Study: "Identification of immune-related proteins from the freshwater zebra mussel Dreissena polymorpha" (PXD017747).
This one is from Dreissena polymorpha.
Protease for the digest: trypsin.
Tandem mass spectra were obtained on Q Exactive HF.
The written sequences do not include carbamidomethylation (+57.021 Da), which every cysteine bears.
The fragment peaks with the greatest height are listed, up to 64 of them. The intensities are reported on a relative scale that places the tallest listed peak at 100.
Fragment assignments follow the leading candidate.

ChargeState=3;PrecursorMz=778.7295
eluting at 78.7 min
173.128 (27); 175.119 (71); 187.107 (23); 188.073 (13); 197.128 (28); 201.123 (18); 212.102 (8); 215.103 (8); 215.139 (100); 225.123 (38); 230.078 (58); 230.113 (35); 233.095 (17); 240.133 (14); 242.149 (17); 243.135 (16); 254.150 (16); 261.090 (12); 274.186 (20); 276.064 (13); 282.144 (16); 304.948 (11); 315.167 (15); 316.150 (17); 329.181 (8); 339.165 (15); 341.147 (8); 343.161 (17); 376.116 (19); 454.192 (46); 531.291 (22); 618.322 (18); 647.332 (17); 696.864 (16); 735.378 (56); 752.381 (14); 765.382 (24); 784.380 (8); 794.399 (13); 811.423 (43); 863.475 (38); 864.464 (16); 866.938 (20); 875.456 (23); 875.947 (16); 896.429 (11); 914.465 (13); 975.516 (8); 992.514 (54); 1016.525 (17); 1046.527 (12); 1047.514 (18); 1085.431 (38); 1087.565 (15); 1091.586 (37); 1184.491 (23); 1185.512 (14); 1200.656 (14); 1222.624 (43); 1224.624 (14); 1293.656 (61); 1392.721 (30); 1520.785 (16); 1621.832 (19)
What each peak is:
mz,ion
175.119,y1 +R
274.186,y2 +V
531.291,y4 +QE
735.378,y6 +GF
863.475,y7 +K
992.514,y8 +E
1091.586,y9 +V
1222.624,y10 +M
1293.656,y11 +A
647.332,y11++
1392.721,y12 +V
696.864,y12++
1520.785,y13 +Q
1621.832,y14 +T
811.423,y14++
875.456,y15++ +Q
1046.527,y19++
243.135,b2 +EL
752.381,y13-NH3++
866.938,y15-NH3++
225.123,b2-H2O
282.144,b3-H2O
339.165,b4-H2O
454.192,b5-H2O
215.139,a2
212.102,int QT-H2O
230.078,int GGD
230.113,int QT
242.149,int LQ
315.167,int EKG
329.181,int TQV
343.161,int LGGD
Plausible peptides: {"ELGGDLQTQVAMVEKGFQEVR": "firm"}
Modifications: none
Chemical formula: C100H164N28O34S
Calculated mass: 2333.1685 Da
Explained intensity: 66%
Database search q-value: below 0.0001
From protein: CAP N-terminal domain-containing protein (DPMN_070863, A0A9D3Z251)
Precursor neutral mass: 2333.167 Da